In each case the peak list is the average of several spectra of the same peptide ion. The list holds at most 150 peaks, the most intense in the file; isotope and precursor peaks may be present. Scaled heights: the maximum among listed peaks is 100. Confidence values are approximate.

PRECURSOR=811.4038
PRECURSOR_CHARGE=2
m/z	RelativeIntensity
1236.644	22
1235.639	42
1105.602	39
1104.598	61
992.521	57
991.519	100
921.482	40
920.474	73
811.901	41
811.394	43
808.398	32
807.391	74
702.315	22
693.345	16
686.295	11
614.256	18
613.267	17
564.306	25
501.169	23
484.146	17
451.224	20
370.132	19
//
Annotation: 451.224 = y_3 +FER; 564.306 = y_4 +I; 693.345 = y_5 +E; 807.391 = y_6 +N; 920.474 = y_7 +I; 991.519 = y_8 +A; 1104.598 = y_9 +L; 1235.639 = y_10 +M; 702.315 = b_7; 370.132 = b_4-NH3; 501.169 = b_5-NH3; 613.267 = b_6-H2O; 614.256 = b_6-NH3; 811.394 = prec++; 808.398 = y_6 M+1; 811.901 = prec++ M+1; 921.482 = y_7 M+1; 992.521 = y_8 M+1; 1105.602 = y_9 M+1; 1236.644 = y_10 M+1
Top candidate: SNGQMLAINEIFER [near certain, 99%]
Modifications: none
Formula: C69H112N20O23S
Theoretical neutral mass: 1620.7930 Da
Order not shown by the fragments: S1-Q4, F12-R14

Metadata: Organism of origin: Zea mays. Fragmentation was carried out by CID.